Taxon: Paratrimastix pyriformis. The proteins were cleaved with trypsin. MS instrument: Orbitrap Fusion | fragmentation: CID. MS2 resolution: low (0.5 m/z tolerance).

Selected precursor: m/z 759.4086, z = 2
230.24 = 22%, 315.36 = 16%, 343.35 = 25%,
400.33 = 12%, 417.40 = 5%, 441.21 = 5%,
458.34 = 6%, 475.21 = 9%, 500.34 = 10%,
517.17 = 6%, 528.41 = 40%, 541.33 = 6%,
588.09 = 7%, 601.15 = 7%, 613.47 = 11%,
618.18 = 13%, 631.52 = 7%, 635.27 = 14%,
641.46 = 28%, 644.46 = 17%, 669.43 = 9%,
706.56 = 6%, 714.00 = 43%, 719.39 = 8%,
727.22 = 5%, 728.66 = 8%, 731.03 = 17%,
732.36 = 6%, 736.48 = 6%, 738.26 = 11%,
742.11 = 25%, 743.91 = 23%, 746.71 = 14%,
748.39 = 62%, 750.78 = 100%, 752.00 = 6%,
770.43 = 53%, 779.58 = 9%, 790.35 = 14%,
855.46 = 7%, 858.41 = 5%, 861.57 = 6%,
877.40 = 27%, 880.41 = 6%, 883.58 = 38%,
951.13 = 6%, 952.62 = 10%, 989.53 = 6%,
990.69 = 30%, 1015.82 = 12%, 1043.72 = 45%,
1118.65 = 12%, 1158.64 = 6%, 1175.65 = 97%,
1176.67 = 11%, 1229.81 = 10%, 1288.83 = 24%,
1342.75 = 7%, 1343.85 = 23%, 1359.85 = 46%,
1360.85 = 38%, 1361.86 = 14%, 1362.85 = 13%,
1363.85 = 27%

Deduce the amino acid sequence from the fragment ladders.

From precursor m/z 759.4086 and charge 2+, the neutral mass comes to 1516.803 Da.

Stepping through the y ions from the C-terminus, beginning from water plus a proton (19.018):
y? 475.21: +456.19 = possibly K(+229.16) + V (order not shown)
y? 635.27: +160.06 = C(+57.02)
y? 748.39: +113.12 = L/I
y? 877.40: +129.01 = E
y? 990.69: +113.29 = L/I
y? 1118.65: +127.96 = Q
y? 1175.65: +57.00 = G
Taking the last y ion from MH+ leaves 342.16 = L/I with the terminal +229.16

b ions read from the N-terminal end; the starting point is a proton (1.007):
b1 343.35: +342.34 = L/I with the terminal +229.16
b2 400.33: +56.98 = G
b3 528.41: +128.08 = Q
b4 641.46: +113.05 = L/I
b5 770.43: +128.97 = E
b6 883.58: +113.15 = L/I
b7 1043.72: +160.14 = C(+57.02)
b8 1229.81: +186.09 = W
b9 1343.85: +114.04 = N
MH+ minus water minus the last b ion: 155.95 = R

[+229.1629]-IGQIELC[+57.0215]WNR is the matched peptide, and its calculated mass is 1516.802 Da. The mass differences alone cannot distinguish L from I.

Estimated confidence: secure, 99%
Ions assigned:
y3+: 475.21
y4+: 635.27
y5+: 748.39
y6+: 877.40
y7+: 990.69
y8+: 1118.65
y9+: 1175.65
b1+: 343.35
b2+: 400.33
b3+: 528.41
b4+: 641.46
b5+: 770.43
b6+: 883.58
b7+: 1043.72
b8+: 1229.81
b9+: 1343.85
y3-NH3+: 458.34
y9-NH3+: 1158.64
a1+: 315.36
a3+: 500.34
a4+: 613.47
prec-H2O++: 750.78
y9+ isotope: 1176.67